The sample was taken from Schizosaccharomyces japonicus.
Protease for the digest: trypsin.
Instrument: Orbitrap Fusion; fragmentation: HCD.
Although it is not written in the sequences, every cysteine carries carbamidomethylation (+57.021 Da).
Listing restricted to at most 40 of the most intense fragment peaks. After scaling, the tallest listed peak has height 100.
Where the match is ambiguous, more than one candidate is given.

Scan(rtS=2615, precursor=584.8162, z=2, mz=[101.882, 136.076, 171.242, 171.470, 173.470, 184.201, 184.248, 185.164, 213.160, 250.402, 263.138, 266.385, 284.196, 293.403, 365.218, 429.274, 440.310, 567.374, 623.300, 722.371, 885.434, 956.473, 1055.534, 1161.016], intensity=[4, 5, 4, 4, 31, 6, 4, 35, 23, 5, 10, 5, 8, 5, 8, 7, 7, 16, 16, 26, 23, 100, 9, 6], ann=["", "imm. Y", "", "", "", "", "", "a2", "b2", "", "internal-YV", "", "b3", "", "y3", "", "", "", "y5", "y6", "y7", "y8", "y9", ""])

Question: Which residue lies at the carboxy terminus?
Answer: K = lysine.

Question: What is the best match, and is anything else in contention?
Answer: LVAYVEEFAK
Conf.: firm